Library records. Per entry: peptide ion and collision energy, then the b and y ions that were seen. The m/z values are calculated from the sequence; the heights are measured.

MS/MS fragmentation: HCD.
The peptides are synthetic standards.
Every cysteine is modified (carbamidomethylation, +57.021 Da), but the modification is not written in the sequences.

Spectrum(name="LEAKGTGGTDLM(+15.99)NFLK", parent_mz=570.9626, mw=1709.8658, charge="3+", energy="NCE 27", mz_values=np.array([147.1128, 243.1339, 260.1969, 261.1577, 300.6712, 314.1711, 329.1819, 334.6754, 357.6927, 391.2175, 407.2653, 408.2165, 442.2660, 448.7310, 465.7300, 499.2548, 521.3082, 595.7897, 600.3351, 635.3108, 652.8112, 657.3566, 668.3436, 699.3583, 714.3781, 734.8768, 781.4277, 782.8875, 799.3981, 815.4258, 896.4546, 930.4527, 997.5023, 1043.5367, 1054.5238, 1111.5452, 1190.5721, 1212.5929, 1269.6144, 1304.6151]), intensity_values=np.array([36, 64, 18, 1, 1, 6, 3, 5, 3, 25, 9, 6, 2, 10, 29, 12, 32, 4, 6, 4, 8, 8, 75, 11, 20, 100, 49, 2, 51, 8, 43, 39, 4, 4, 1, 3, 1, 1, 6, 1]), label=["y1", "b2", "y2", "y4^2+", "b6^2+", "b3", "b7^2+", "y5^2+", "b8^2+", "y6^2+", "y3", "b9^2+", "b4", "y7^2+", "b10^2+", "y8^2+", "y4", "b12^2+", "b6", "y12^2+", "b13^2+", "b7", "y5", "y13^2+", "b8", "y14^2+", "y6", "b15^2+", "y15^2+", "b9", "y7", "b10", "y8", "b11", "y9", "y10", "b12", "y11", "y12", "b13"])

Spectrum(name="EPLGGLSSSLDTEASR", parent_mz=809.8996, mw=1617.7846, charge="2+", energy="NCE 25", mz_values=np.array([175.1190, 227.1026, 262.1510, 333.1881, 340.1867, 397.2082, 454.2296, 462.2307, 483.2303, 526.7463, 563.2784, 567.3137, 583.2884, 611.7991, 640.3099, 654.3457, 678.3053, 696.8519, 741.3777, 745.3783, 791.3893, 828.4098, 878.4214, 941.4938, 965.4534, 1052.4855, 1056.5208, 1157.5685, 1165.5696, 1222.5909, 1279.6124, 1286.6111, 1357.6482, 1392.6965]), intensity_values=np.array([4, 4, 8, 13, 3, 3, 4, 8, 1, 1, 17, 10, 2, 2, 10, 4, 26, 13, 2, 16, 18, 1, 31, 1, 51, 100, 2, 1, 16, 15, 25, 1, 1, 7]), label=["y1", "b2", "y2", "y3", "b3", "b4", "b5", "y4", "y9^2+", "y10^2+", "y5", "b6", "y11^2+", "y12^2+", "y13^2+", "b7", "y6", "y14^2+", "b8", "y15^2+", "y7", "b9", "y8", "b10", "y9", "y10", "b11", "b12", "y11", "y12", "y13", "b13", "b14", "y14"])

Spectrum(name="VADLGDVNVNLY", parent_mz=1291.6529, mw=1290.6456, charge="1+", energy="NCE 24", mz_values=np.array([571.2722, 622.3195, 670.3406, 721.3879, 784.3835, 883.4520, 893.4363, 997.4949, 1006.5204, 1110.5790, 1121.5474]), intensity_values=np.array([8, 13, 31, 4, 34, 100, 10, 38, 5, 88, 6]), label=["b6", "y5", "b7", "y6", "b8", "b9", "y8", "b10", "y9", "b11", "y10"])

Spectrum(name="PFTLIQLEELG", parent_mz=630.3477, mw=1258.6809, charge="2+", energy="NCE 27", mz_values=np.array([189.1234, 245.1284, 346.1761, 459.2602, 572.3442, 688.3512, 700.4028, 813.4869, 942.5295, 1071.5721]), intensity_values=np.array([64, 12, 14, 40, 57, 18, 81, 41, 38, 100]), label=["y2", "b2", "b3", "b4", "b5", "y6", "b6", "b7", "b8", "b9"])

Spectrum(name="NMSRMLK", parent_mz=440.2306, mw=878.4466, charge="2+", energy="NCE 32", mz_values=np.array([147.1128, 245.1156, 246.0907, 260.1969, 317.6889, 383.2091, 489.2238, 620.2643, 634.3705, 733.3484, 765.4109]), intensity_values=np.array([51, 4, 6, 8, 5, 25, 15, 24, 100, 23, 31]), label=["y1", "b4^2+", "b2", "y2", "y5^2+", "y6^2+", "b4", "b5", "y5", "b6", "y6"])

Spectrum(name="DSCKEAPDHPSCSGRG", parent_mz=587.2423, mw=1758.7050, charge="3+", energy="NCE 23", mz_values=np.array([360.6583, 429.1878, 520.7087, 535.2276, 570.7462, 635.2675, 699.3149, 720.3093, 1040.4102]), intensity_values=np.array([100, 33, 94, 44, 41, 53, 33, 82, 34]), label=["y7^2+", "y8^2+", "b9^2+", "y10^2+", "y11^2+", "y12^2+", "y13^2+", "y7", "b9"])

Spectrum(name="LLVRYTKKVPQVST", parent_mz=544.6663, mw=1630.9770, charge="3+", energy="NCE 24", mz_values=np.array([120.0655, 207.0975, 227.1754, 241.6761, 306.1660, 373.7316, 434.2245, 437.7791, 482.3449, 494.2953, 501.8266, 531.2773, 551.3608, 599.8871, 630.3457, 645.4083, 663.9164, 703.4117, 713.4507, 746.4559, 756.9667, 758.4407, 759.9537, 874.5509, 1101.7142]), intensity_values=np.array([31, 54, 13, 1, 3, 1, 1, 1, 1, 1, 7, 11, 26, 2, 1, 1, 34, 14, 100, 1, 38, 2, 5, 2, 1]), label=["y1", "y2", "b2", "b4^2+", "y3", "b6^2+", "y4", "b7^2+", "b4", "y9^2+", "b8^2+", "y5", "b9^2+", "b10^2+", "y6", "b5", "b11^2+", "y12^2+", "b12^2+", "b6", "b13^2+", "y7", "y13^2+", "b7", "b9"])

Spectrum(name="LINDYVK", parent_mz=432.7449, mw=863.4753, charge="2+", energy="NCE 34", mz_values=np.array([147.1128, 227.1754, 246.1812, 409.2445, 524.2715, 638.3144, 751.3985]), intensity_values=np.array([37, 15, 40, 34, 19, 100, 44]), label=["y1", "b2", "y2", "y3", "y4", "y5", "y6"])

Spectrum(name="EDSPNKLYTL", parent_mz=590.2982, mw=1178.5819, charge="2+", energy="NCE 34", mz_values=np.array([132.1019, 233.1496, 245.0768, 332.1089, 396.2129, 424.7475, 468.2635, 543.2045, 637.3920, 671.2995, 751.4349, 784.3835, 848.4876, 935.5197, 947.4469, 1048.4945]), intensity_values=np.array([55, 100, 33, 5, 3, 18, 1, 2, 6, 6, 6, 24, 13, 4, 14, 2]), label=["y1", "y2", "b2", "b3", "y3", "y7^2+", "y8^2+", "b5", "y5", "b6", "y6", "b7", "y7", "y8", "b8", "b9"])

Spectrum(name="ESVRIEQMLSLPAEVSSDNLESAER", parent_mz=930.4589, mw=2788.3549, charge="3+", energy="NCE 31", mz_values=np.array([175.1190, 217.0819, 462.2307, 591.2733, 752.3497, 818.4003, 842.4366, 933.4272, 973.4772, 986.4882, 1020.4592, 1086.5612, 1107.4912, 1173.5933, 1206.5597, 1286.6772, 1330.6635, 1335.6023, 1503.6921]), intensity_values=np.array([100, 18, 37, 33, 27, 56, 37, 54, 50, 19, 46, 30, 98, 49, 28, 96, 22, 27, 81]), label=["y1", "b2", "y4", "y5", "y14^2+", "y7", "b7", "y8", "b8", "b18^2+", "y9", "b9", "y10", "b10", "y11", "b11", "y24^2+", "y12", "y14"])

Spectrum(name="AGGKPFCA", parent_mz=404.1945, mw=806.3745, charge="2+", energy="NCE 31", mz_values=np.array([129.0659, 250.0856, 279.6554, 314.1823, 397.1540, 494.2068, 558.3035, 622.3018, 679.3232, 718.3341, 736.3447]), intensity_values=np.array([55, 84, 4, 13, 8, 100, 51, 9, 28, 8, 63]), label=["b2", "y2", "b6^2+", "b4", "y3", "y4", "b6", "y5", "y6", "b7", "y7"])